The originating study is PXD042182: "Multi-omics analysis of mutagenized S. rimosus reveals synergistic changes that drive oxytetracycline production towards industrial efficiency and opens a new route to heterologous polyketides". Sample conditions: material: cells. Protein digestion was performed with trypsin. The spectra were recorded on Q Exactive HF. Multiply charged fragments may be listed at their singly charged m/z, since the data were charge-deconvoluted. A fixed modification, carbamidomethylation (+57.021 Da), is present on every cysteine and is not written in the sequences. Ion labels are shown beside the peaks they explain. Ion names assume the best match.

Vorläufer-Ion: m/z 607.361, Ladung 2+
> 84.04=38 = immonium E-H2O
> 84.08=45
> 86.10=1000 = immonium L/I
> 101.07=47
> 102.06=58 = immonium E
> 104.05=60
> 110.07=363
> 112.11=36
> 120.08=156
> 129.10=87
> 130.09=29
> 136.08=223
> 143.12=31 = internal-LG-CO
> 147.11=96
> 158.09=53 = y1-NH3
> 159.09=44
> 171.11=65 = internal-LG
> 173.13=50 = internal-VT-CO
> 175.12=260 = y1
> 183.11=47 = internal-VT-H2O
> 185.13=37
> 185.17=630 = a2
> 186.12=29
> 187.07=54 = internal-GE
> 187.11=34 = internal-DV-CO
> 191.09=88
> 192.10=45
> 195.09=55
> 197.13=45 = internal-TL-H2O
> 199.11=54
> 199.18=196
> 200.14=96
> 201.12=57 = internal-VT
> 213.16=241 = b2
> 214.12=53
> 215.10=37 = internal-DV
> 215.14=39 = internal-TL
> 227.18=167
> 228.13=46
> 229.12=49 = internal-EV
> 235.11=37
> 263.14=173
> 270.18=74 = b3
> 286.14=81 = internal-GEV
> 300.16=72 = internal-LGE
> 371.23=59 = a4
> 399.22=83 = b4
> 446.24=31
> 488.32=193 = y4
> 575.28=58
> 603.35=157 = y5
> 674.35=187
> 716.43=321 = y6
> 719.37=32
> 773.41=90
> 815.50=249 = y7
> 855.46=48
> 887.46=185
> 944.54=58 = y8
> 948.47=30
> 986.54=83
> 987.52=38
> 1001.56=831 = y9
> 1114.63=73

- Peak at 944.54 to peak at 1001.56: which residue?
  Spacing 57.02 -> glycine (G), residue mass 57.02.

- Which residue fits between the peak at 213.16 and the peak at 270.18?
  Subtraction gives 57.02, which matches the residue mass of glycine (G) (57.02).

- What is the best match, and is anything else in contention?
  VLGEVLDVTLR 0.99

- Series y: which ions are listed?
  y1, y4, y5, y6, y7, y8 and y9.

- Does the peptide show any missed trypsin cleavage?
  No missed cleavages.